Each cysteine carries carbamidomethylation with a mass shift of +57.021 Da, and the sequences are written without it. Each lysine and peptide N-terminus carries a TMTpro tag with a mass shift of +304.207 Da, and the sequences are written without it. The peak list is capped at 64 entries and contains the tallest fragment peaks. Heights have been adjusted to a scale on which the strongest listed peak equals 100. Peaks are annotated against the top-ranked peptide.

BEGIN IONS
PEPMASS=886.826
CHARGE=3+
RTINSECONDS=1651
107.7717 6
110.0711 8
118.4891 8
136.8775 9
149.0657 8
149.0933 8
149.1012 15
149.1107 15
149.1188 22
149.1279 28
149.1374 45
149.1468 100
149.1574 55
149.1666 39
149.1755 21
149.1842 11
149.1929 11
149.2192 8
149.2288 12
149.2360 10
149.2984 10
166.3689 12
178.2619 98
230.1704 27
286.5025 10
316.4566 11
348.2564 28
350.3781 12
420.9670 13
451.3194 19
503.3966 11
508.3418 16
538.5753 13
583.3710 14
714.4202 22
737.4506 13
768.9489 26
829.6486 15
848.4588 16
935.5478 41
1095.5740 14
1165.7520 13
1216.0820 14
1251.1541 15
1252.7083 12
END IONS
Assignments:
451.3194 → y1 +K
508.3418 → y2 +G
737.4506 → y5 +GTA
935.5478 → y7 +PT
1095.5740 → y8 +C
1165.7520 → b5
583.3710 → b5 2+
110.0711 → H immonium
First choice: TKEVVCTHCPTGTAGK (fairly confident, 90%)
Modifications: only the fixed ones; Calculated monoisotopic mass: 2657.4451 Da; Bond coverage: 6 of 15; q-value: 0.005; Measured neutral mass: 2657.456 Da; Residues whose order the peaks leave open: T1-V5, C6-H8, P10-T11, G12-A14

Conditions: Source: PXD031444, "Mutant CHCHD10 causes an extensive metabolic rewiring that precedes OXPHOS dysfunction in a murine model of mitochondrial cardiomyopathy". The biological material was derived from Mus musculus. Sample details: material: heart. The peptides come from proteins digested with trypsin. Fragmentation was carried out by HCD, with Orbitrap Fusion Lumos as the instrument.